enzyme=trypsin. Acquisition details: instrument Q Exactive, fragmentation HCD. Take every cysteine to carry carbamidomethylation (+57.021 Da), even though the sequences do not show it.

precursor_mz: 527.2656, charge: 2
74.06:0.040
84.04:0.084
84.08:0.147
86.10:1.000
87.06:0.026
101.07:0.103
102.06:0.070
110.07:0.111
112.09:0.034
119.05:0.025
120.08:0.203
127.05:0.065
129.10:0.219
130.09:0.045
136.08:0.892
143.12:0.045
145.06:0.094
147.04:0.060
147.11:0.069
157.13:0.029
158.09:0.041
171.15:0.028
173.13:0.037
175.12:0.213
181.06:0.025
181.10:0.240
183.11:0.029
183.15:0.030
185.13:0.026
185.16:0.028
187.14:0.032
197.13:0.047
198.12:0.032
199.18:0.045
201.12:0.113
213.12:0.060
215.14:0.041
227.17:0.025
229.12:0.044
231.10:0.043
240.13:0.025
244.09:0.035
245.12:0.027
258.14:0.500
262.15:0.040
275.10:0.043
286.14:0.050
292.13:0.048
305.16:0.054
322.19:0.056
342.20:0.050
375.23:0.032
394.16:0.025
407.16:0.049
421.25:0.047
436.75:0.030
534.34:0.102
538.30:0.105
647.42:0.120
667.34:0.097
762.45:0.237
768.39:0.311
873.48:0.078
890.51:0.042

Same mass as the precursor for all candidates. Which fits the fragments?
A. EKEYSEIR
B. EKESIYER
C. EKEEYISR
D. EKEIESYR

Candidate C: EKEEYISR. b and y ion matches: 3 for A, 3 for B, 6 for C and 3 for D.

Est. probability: 98%
Peak assignments: {"imm(L/I)": 86.10, "imm(Y)": 136.08, "b2+": 258.14, "y1+": 175.12, "imm(K-NH3)": 84.08, "internal IS": 201.12, "y4+": 538.30, "y5+": 667.34, "imm(E-H2O)": 84.04, "a1+": 102.06, "y1-NH3+": 158.09, "y2+": 262.15, "internal IS-CO": 173.13, "imm(R-NH3)": 112.09, "y3+": 375.23, "internal IS-H2O": 183.11, "y2-NH3+": 245.12, "b2-H2O+": 240.13}
Likely interfering peptide: YQDILVFR (2+), giving b2+ 292.13, y2+ 322.19, b3+ 407.16, y3+ 421.25, y4+ 534.34, y5+ 647.42, y6+ 762.45, y7+ 890.51